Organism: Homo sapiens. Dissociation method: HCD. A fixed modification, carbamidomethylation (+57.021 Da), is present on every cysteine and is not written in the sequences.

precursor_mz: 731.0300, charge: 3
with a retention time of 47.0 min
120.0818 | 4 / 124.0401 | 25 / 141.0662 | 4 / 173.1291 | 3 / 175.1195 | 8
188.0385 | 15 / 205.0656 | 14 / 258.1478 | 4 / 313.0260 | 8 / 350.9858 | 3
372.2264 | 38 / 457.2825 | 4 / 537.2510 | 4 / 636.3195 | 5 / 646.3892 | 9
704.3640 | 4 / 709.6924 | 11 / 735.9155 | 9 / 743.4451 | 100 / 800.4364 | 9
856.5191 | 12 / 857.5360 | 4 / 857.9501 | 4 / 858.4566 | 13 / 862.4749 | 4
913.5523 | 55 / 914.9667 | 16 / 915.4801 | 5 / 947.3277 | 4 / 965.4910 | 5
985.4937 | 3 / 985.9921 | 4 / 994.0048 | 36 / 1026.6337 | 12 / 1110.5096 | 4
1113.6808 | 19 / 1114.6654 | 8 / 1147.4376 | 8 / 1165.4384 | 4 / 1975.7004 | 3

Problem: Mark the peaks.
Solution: {"y1": 175.1195, "y5": 646.3892, "y6": 743.4451, "y6++": 372.2264, "y7": 856.5191, "y8": 913.5523, "y8++": 457.2825, "y9": 1026.6337, "y10": 1113.6808, "y13++": 735.9155, "y14++": 800.4364, "y15++": 857.9501, "y16++": 914.9667, "y17++": 965.4910, "y18++": 994.0048, "b2": 205.0656, "b11": 1165.4384, "y18-NH3++": 985.4937, "b2-CH4SO": 141.0662, "b11-H2O": 1147.4376, "precursor-CH4SO+++": 709.6924, "internal SLG": 258.1478, "y18-NH3++ isotope": 985.9921}

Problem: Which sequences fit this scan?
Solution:
- GM(ox)GTNDEDELSLGLPTELKR - 99%

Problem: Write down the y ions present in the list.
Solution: y1, y5, y6, y7, y8, y9, y10, y13, y14, y15, y16, y17 and y18.

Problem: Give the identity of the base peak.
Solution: m/z 743.4451 is assigned as y6, that is, the last 6 residues (PTELKR), charge 1+.